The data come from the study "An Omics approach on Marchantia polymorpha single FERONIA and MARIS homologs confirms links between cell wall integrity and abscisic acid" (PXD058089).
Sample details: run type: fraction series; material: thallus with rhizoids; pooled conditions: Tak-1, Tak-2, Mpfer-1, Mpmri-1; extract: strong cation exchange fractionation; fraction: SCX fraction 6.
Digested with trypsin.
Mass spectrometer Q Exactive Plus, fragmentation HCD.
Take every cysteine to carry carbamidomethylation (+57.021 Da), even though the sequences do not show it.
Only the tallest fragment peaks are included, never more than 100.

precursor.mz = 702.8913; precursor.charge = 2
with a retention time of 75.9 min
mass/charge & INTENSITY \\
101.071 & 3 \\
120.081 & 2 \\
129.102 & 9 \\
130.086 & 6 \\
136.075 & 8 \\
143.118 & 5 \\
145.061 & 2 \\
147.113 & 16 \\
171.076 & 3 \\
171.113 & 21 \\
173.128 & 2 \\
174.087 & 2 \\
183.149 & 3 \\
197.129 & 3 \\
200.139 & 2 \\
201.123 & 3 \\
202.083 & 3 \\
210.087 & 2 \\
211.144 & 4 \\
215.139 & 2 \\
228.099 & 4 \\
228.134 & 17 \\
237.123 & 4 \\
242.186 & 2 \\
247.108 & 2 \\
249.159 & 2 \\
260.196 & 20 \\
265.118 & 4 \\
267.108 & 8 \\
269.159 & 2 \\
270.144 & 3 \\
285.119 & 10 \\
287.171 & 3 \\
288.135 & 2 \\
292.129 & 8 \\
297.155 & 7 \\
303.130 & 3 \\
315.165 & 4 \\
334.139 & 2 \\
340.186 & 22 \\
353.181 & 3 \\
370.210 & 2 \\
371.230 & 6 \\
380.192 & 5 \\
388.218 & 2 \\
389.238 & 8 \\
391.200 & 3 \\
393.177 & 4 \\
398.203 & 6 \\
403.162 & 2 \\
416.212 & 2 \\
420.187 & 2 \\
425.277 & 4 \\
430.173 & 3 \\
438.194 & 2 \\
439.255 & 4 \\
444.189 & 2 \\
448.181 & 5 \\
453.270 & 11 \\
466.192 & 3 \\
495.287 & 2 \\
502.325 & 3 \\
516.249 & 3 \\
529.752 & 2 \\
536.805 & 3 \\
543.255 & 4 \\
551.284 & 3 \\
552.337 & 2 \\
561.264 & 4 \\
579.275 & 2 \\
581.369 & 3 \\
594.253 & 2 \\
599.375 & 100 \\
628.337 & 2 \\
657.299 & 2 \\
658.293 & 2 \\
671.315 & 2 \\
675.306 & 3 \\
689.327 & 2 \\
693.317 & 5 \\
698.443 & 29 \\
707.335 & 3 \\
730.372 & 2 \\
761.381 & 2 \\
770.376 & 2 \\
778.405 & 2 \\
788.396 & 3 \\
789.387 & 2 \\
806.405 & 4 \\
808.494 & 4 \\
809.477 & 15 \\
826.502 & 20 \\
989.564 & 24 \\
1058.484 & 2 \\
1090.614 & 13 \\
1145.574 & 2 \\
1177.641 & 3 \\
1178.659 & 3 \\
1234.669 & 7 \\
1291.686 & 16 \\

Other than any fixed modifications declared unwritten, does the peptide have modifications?
None.

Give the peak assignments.
* 147.113 = y1 +K
* 260.196 = y2 +I
* 389.238 = y3 +E
* 502.325 = y4 +L
* 599.375 = y5 +P
* 698.443 = y6 +V
* 826.502 = y7 +Q
* 989.564 = y8 +Y
* 495.287 = y8++
* 1090.614 = y9 +T
* 1177.641 = y10 +S
* 1234.669 = y11 +G
* 1291.686 = y12 +G
* 171.113 = b2 +IG
* 228.134 = b3 +G
* 315.165 = b4 +S
* 416.212 = b5 +T
* 579.275 = b6 +Y
* 707.335 = b7 +Q
* 806.405 = b8 +V
* 1145.574 = b11 +PLE
* 129.102 = y1-H2O
* 130.086 = y1-NH3
* 242.186 = y2-H2O
* 371.230 = y3-H2O
* 581.369 = y5-H2O
* 808.494 = y7-H2O
* 809.477 = y7-NH3
* 536.805 = y9-H2O++
* 297.155 = b4-H2O
* 398.203 = b5-H2O
* 561.264 = b6-H2O
* 689.327 = b7-H2O
* 788.396 = b8-H2O
* 143.118 = a2
* 200.139 = a3
* 287.171 = a4
* 388.218 = a5
* 551.284 = a6
* 778.405 = a8
* 145.061 = internal GS
* 183.149 = internal PL-CO
* 197.129 = internal VP
* 202.083 = internal GGS
* 211.144 = internal PL
* 237.123 = internal TY-CO
* 247.108 = internal TY-H2O
* 265.118 = internal TY
* 292.129 = internal YQ
* 303.130 = internal GGST
* 340.186 = internal PLE
* 393.177 = internal TYQ
* 439.255 = internal VPLE
* 453.270 = internal PLEI
* 101.071 = immonium Q
* 136.075 = immonium Y

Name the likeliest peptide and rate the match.
IGGSTYQVPLEIK [secure, 99%]

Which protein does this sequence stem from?
Small ribosomal subunit protein uS7c (rps7, A0A2Z6DSZ7), residues 80 to 92.

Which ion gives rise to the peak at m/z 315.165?
m/z 315.165, ion b4, the first 4 residues (IGGS), charge 1+.

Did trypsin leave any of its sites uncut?
No site was missed.